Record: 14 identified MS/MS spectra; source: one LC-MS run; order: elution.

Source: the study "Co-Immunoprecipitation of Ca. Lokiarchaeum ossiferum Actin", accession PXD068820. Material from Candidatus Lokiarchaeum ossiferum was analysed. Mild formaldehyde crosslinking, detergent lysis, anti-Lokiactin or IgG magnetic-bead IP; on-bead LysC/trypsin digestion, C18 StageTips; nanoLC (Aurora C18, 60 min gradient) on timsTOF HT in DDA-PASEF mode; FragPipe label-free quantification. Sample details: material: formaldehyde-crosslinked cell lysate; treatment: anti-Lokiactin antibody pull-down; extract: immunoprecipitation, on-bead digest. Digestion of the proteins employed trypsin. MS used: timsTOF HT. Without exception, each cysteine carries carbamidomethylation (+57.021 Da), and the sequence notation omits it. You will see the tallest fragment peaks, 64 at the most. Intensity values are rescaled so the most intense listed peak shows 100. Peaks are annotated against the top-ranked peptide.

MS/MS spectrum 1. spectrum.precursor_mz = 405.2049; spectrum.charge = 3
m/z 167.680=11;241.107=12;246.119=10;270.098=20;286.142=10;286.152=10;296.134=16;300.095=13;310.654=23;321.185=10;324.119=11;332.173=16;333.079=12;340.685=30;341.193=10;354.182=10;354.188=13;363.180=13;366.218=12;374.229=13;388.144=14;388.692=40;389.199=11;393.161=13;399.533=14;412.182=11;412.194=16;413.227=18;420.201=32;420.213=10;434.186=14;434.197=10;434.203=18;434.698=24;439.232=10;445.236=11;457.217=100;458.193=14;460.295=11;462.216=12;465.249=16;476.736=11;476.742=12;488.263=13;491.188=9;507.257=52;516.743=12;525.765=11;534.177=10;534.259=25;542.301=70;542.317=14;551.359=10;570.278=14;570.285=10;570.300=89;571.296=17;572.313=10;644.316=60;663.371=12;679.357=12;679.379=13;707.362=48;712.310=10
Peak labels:
  507.257 y4
  644.316 y5
  286.152 b2
  457.217 b4
  570.300 b5
  707.362 b6
  354.182 b6(2+)
  434.197 b7(2+)
  534.259 b9(2+)
  542.301 a5
  399.533 prec-NH3(3+)
Rank 1: REGNIHCLSK - secure

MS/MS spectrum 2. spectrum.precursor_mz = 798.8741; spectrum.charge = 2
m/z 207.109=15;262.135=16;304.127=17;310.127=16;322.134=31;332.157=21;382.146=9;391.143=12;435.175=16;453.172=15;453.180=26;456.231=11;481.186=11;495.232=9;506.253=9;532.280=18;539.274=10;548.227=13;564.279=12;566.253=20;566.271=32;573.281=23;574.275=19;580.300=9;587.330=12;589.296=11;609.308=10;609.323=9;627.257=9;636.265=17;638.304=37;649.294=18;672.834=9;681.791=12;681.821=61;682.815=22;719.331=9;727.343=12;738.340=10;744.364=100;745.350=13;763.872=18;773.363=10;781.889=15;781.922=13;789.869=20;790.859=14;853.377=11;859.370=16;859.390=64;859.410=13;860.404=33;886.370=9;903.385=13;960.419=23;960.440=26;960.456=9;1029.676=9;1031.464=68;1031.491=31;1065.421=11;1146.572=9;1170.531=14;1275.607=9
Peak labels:
  262.135 y2
  532.280 y4
  744.364 y6
  859.390 y7
  960.440 y8
  1031.464 y9
  1275.607 y11
  638.304 y11(2+)
  681.821 y12(2+)
  322.134 b3
  453.180 b4
  566.271 b5
  738.340 b7
  853.377 b8
  727.343 y6-NH3
  564.279 y10-NH3(2+)
  304.127 b3-H2O
  435.175 b4-H2O
  207.109 a2
  789.869 prec-H2O(2+)
  382.146 int. YSM
Rank 1: AYSMIATDPDNRDK - secure

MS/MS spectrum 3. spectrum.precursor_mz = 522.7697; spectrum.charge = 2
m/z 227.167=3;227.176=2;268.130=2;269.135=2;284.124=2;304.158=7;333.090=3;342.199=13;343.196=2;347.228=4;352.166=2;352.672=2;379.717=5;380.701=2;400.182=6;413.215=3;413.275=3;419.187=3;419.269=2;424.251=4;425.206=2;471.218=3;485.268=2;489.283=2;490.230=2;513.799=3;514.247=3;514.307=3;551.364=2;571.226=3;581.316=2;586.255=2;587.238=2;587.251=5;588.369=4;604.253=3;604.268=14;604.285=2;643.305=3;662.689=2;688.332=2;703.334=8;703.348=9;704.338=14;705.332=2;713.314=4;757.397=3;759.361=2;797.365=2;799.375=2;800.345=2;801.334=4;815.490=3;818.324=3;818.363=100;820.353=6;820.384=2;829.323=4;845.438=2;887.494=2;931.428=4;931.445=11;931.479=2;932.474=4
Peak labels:
  304.158 y2
  419.187 y3
  490.230 y4
  604.268 y5
  703.334 y6
  352.166 y6(2+)
  818.363 y7
  931.445 y8
  227.176 b2
  342.199 b3
  586.255 y5-H2O
  587.238 y5-NH3
  800.345 y7-H2O
  801.334 y7-NH3
  514.247 prec-NH3(2+)
  400.182 int. DVNA
Rank 1: LIDVNADER - secure

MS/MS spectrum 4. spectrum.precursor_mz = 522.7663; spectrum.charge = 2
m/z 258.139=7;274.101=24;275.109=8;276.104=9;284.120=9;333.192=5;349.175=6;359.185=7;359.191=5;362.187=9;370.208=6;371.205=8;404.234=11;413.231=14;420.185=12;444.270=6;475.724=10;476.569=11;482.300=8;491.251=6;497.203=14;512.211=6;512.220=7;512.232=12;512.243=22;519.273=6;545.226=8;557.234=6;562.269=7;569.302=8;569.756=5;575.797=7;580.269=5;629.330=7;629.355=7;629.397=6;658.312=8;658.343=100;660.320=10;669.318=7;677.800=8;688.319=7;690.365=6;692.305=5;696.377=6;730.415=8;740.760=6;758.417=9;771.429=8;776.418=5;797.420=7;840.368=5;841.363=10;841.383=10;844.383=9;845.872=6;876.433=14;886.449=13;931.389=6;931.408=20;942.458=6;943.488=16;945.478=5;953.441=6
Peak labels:
  658.343 y6
  771.429 y7
  886.449 y8
  943.488 y9
  274.101 b3
Rank 1: TGDIPADIDK - probable

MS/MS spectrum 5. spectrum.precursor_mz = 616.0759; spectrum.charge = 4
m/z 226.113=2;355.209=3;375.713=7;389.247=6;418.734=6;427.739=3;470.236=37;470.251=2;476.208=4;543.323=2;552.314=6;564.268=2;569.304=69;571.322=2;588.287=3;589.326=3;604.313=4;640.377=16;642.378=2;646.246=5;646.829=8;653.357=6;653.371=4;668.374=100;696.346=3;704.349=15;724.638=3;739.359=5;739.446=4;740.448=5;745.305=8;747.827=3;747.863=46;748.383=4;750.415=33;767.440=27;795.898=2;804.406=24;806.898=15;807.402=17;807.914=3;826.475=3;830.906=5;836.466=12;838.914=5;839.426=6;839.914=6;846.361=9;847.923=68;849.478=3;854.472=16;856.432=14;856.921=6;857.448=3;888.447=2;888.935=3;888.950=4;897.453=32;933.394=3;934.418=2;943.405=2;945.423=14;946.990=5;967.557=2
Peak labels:
  389.247 y3
  552.314 y4
  653.357 y5
  750.415 y6
  375.713 y6(2+)
  849.478 y7
  589.326 y10(2+)
  646.829 y11(2+)
  704.349 y12(2+)
  747.863 y13(2+)
  804.406 y14(2+)
  847.923 y15(2+)
  897.453 y16(2+)
  946.990 y17(2+)
  355.209 b3
  470.236 b4
  569.304 b5
  668.374 b6
  767.440 b7
  854.472 b8
  427.739 b8(2+)
  967.557 b9
  806.898 b15(2+)
  856.432 b16(2+)
  739.359 y13-NH3(2+)
  795.898 y14-NH3(2+)
  838.914 y15-H2O(2+)
  888.447 y16-H2O(2+)
  888.935 y16-NH3(2+)
  836.466 b8-H2O
  418.734 b8-H2O(2+)
  640.377 a6
  739.446 a7
  826.475 a8
  604.313 int. PTYNK
  807.402 b15(2+) 13C
  888.950 y16-H2O(2+) 13C
Rank 1: RPTDVVVSISDDRGDVPTYNKK - secure

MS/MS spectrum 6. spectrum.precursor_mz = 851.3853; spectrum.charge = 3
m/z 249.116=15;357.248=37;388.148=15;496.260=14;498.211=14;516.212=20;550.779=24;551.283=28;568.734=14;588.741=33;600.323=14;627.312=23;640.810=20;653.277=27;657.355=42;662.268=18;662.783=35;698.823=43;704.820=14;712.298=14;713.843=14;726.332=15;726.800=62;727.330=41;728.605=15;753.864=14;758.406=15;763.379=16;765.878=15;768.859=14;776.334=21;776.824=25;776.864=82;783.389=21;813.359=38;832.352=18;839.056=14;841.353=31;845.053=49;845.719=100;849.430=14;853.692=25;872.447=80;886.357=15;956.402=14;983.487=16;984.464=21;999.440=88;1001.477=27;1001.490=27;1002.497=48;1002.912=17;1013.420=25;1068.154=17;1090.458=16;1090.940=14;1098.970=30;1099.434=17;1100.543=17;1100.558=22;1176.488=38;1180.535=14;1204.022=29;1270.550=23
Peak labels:
  357.248 y3
  657.355 y6
  758.406 y7
  872.447 y8
  1001.490 y9
  1100.558 y10
  550.779 y10(2+)
  956.402 b9
  1013.420 b10
  1176.488 b11
  588.741 b11(2+)
  662.268 b12(2+)
  726.800 b13(2+)
  776.334 b14(2+)
  983.487 y9-H2O
  984.464 y9-NH3
  498.211 b10-H2O(2+)
  653.277 b12-H2O(2+)
  845.719 prec-NH3(3+)
  551.283 y10(2+) 13C
Rank 1: DTHLDTDGTGYFEVENTGNEPIK - probable

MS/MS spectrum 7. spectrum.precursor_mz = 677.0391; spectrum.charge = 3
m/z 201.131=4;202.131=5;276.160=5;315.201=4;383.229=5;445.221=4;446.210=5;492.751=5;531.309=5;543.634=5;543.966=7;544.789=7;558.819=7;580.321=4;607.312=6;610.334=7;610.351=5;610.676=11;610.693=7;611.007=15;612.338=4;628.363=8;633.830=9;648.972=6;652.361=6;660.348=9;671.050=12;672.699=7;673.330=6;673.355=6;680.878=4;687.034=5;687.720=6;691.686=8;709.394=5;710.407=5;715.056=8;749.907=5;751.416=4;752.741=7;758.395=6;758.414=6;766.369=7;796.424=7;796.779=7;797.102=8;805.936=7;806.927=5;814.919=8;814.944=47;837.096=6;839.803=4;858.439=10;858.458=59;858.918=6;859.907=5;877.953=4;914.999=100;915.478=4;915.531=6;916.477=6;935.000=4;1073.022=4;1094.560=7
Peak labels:
  276.160 y2
  628.363 y6
  814.944 y15(2+)
  858.458 y16(2+)
  914.999 y17(2+)
  610.334 y17(3+)
  612.338 b6
  709.394 b7
  580.321 b11(2+)
  610.351 y6-H2O
  652.361 y12-NH3(2+)
  805.936 y15-H2O(2+)
  383.229 b4-H2O
  671.050 prec-H2O(3+)
Rank 1: TVISPNPHISLNQVGVPEK - probable

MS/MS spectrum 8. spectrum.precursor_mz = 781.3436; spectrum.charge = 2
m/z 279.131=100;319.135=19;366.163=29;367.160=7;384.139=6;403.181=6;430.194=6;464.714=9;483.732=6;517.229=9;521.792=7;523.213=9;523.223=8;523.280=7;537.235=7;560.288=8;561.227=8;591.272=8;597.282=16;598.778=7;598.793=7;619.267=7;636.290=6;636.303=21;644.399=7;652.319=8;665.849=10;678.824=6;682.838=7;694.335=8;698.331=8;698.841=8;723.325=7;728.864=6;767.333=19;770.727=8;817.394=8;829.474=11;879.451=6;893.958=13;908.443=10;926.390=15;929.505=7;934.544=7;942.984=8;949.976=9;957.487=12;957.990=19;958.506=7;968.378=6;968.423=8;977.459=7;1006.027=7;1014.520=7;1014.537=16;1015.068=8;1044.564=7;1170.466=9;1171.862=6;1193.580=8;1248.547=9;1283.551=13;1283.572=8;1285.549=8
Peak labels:
  279.131 y2
  366.163 y3
  926.390 y8
  523.213 b5
  636.303 b6
  767.333 b7
  968.423 b9
  1283.551 b12
  619.267 b6-NH3
  403.181 int. SDLS
  430.194 int. NSDL
Rank 1: SSGYQIMNSDLSPY - probable

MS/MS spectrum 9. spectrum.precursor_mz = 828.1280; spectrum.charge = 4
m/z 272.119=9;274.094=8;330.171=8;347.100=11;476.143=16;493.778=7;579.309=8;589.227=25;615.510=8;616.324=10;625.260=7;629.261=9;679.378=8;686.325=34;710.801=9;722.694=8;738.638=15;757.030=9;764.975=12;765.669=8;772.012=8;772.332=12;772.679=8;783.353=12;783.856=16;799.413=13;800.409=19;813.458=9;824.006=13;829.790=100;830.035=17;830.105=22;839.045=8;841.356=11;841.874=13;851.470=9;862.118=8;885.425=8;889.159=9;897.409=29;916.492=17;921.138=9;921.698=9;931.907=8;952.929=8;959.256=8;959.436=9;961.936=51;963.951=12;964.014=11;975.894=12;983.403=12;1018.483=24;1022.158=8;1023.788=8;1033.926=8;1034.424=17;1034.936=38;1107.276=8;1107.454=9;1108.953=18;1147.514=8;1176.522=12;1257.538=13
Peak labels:
  783.353 y12(2+)
  897.409 y14(2+)
  961.936 y15(2+)
  1018.483 y16(2+)
  1147.514 y18(2+)
  686.325 b6
  799.413 b7
  959.436 b8
  952.929 y15-H2O(2+)
  1257.538 b11-NH3
  347.100 int. CGE
  476.143 int. CGEE
  783.856 y12(2+) 13C
Rank 1: IQGNCIICGEEIELDPTHPMCKPCYFK - probable

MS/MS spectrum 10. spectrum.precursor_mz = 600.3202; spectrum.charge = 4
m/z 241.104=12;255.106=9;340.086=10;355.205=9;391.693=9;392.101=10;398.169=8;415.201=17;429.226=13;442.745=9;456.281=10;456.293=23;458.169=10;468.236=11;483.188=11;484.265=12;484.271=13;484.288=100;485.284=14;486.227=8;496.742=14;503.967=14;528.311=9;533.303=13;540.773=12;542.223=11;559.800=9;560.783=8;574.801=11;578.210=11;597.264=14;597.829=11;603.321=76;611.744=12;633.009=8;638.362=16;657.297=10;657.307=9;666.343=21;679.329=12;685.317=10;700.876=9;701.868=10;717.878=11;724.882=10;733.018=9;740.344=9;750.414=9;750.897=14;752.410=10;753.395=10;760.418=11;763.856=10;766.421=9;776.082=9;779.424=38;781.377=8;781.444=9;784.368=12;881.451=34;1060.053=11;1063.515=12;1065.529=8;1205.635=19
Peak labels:
  666.343 y5
  779.424 y6
  1205.635 y10
  603.321 y10(2+)
  484.288 b4
  638.362 b6
  752.410 b7
  881.451 b8
  540.773 b10(2+)
  750.414 y13-H2O(2+)
  750.897 y13-NH3(2+)
  255.106 b2-NH3
  496.742 b9-NH3(2+)
  1063.515 b10-NH3
  456.293 a4
  597.264 int. PGNEQA
Rank 1: RDLVPGNEQAIPTDIIEDFKK - probable

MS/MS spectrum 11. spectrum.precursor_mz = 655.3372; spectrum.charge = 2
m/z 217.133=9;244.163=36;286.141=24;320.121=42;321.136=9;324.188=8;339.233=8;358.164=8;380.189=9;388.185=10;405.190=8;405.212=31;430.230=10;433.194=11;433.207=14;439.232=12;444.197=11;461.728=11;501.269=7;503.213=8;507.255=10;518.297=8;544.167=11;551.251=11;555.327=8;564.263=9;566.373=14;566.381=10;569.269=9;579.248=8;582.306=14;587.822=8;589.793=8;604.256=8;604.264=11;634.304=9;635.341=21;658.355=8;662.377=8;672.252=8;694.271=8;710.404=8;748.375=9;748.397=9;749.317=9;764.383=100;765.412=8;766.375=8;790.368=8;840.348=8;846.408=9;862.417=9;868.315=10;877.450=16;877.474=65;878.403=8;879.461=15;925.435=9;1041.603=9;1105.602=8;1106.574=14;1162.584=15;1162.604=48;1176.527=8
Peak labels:
  244.163 y2
  635.341 y5
  764.383 y6
  877.474 y7
  439.232 y7(2+)
  1162.604 y10
  320.121 b3
  433.207 b4
  790.368 b7
  430.230 y7-H2O(2+)
  405.212 a4
  286.141 int. GDL
Rank 1: FGDLIEDYLPK - secure

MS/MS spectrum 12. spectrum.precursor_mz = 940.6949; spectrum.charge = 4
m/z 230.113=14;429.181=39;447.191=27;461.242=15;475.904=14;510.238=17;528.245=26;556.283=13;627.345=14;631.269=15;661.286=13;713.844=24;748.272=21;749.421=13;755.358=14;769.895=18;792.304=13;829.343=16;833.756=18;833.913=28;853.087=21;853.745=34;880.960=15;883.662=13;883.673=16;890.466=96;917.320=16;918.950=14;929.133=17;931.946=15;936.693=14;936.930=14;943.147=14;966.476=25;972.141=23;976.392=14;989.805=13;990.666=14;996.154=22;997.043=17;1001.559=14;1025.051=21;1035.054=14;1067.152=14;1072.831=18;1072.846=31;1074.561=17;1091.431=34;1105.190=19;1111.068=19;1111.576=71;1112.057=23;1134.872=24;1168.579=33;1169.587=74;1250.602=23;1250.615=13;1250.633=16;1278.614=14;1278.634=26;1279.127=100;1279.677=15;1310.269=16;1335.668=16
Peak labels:
  475.904 y13(3+)
  769.895 y14(2+)
  833.913 y15(2+)
  556.283 y15(3+)
  890.466 y16(2+)
  1025.051 y19(2+)
  1111.068 y21(2+)
  1168.579 y22(2+)
  833.756 y23(3+)
  1278.634 y24(2+)
  1105.190 y31(3+)
  883.662 y33(4+)
  447.191 b4
  661.286 b6
  976.392 b9
  1091.431 b10
  429.181 b4-H2O
  528.245 b5-H2O
  829.343 b8-H2O
Rank 1: EVMSVDDAEDLGYDGDGIVIQIHDTGVDFGHTALR - probable

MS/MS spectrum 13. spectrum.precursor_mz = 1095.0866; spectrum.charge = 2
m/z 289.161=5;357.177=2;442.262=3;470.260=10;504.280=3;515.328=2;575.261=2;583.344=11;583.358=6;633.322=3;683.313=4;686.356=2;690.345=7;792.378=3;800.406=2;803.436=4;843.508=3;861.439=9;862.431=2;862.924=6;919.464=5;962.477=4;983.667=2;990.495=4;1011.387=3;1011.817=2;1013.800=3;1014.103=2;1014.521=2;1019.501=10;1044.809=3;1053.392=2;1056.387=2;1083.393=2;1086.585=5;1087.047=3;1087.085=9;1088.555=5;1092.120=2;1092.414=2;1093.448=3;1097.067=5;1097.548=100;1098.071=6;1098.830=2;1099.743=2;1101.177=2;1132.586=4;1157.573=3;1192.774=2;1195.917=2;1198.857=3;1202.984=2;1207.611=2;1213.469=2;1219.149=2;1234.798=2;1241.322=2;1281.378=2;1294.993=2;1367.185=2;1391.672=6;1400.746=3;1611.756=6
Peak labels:
  289.161 y2
  515.328 y4
  843.508 y7
  1086.585 y9
  861.439 b8
  990.495 b9
Rank 1: VAQTYNIAELNETLNLINR - probable

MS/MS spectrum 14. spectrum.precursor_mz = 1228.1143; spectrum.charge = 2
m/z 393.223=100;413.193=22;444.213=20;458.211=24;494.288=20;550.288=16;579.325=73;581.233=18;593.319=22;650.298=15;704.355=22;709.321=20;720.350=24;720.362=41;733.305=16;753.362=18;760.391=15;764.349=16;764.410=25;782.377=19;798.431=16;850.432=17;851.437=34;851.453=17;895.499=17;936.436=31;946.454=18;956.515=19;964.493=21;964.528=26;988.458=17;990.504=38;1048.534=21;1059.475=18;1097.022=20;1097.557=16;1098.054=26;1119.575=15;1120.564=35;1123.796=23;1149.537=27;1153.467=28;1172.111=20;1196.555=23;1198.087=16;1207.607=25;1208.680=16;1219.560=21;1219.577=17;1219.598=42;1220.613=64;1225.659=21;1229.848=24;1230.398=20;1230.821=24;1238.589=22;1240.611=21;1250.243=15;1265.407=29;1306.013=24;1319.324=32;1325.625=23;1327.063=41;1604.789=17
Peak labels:
  393.223 y3
  579.325 y5
  764.410 y7
  851.437 y8
  964.528 y9
  1207.607 y11
  704.355 y13(2+)
  720.362 b7
  1048.534 b10
  1119.575 b11
  1604.789 b15
  1219.598 prec-NH3(2+)
  444.213 int. NEIS
Rank 1: VYSGAEISQLAENEISNASVFAR - probable